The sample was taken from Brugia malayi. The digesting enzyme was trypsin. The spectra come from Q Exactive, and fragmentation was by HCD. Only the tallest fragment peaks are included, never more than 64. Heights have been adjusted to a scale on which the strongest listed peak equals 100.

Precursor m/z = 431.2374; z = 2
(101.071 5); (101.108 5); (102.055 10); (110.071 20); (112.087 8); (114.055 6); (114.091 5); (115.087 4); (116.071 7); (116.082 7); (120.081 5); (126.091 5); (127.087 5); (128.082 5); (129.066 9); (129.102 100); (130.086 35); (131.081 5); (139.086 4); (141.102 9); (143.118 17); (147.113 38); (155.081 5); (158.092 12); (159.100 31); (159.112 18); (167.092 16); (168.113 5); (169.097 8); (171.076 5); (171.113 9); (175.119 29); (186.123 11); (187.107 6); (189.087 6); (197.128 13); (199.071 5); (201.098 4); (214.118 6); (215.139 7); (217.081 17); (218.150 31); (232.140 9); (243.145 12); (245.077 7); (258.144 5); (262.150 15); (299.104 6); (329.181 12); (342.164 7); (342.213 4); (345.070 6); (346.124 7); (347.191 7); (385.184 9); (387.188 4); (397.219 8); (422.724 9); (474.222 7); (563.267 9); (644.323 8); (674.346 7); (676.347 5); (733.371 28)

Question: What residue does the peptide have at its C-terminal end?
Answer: Lysine, i.e. K.

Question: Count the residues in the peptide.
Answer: A total of 8 residues.

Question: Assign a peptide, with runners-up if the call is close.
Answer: KGITDEAK
Chance of being right: 99%

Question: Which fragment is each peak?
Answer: 101.11 = a1, 102.06 = E immonium, 129.10 = y1-H2O, 130.09 = y1-NH3, 147.11 = y1, 168.11 = b2-H2O, 169.10 = b2-NH3, 186.12 = b2, 218.15 = y2, 258.14 = b5^2, 329.18 = y3-H2O, 346.12 = TDE internal, 347.19 = y3, 387.19 = GITD internal, 422.72 = prec-NH3^2, 563.27 = y5, 644.32 = b6, 676.35 = y6, 733.37 = y7

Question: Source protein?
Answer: Bm4893 (Bm4893, A0A1I9GCK7), residues 695 to 702 (other genes whose proteins hold it: 1).